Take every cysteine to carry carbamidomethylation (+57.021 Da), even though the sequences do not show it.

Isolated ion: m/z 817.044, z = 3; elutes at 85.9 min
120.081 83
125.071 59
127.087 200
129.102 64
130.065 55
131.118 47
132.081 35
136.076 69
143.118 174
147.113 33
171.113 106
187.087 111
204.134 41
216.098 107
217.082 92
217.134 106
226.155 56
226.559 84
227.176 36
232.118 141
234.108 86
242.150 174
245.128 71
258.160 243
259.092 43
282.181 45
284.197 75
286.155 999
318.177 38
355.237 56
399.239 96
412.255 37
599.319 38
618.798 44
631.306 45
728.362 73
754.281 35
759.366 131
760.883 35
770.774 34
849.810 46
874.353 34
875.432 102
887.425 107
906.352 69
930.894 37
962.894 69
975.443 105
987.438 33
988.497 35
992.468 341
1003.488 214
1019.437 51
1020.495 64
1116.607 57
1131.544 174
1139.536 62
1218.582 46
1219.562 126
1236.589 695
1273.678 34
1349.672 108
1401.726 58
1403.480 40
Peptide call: GILQLLLASHDGDCTTCEM(+15.99)NGK
Conf.: high
PTMs: oxidation on M19
Monoisotopic mass: 2448.1083 Da
Matched intensity: 15%
Backbone bonds with an ion: 12 of 21
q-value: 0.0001
Source protein: Hydrogenase, Fe-only (Ferpe_0862, H9UBT3)
Protein positions: 84-105
Observed mass: 2448.110 Da
Assignments: 129.102 -> y1-H2O | 143.118 -> a2 | 147.113 -> y1 | 171.113 -> b2 | 204.134 -> y2 | 284.197 -> b3 | 318.177 -> y3 | 412.255 -> b4 | 754.281 -> y6 | 770.774 -> y13^2 | 849.810 -> y15^2 | 874.353 -> y16-CH4SO^2 | 906.352 -> y16^2 | 930.894 -> y17-CH4SO^2 | 962.894 -> y17^2 | 987.438 -> y18-CH4SO^2 | 1019.437 -> y18^2 | 1403.480 -> y12

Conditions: Sample origin: Fervidobacterium pennivorans DSM 9078. The sample: strain: DSM 9078; genome: CP003260. Proteins were digested with trypsin. Mass spectrometer: Orbitrap Exploris 480.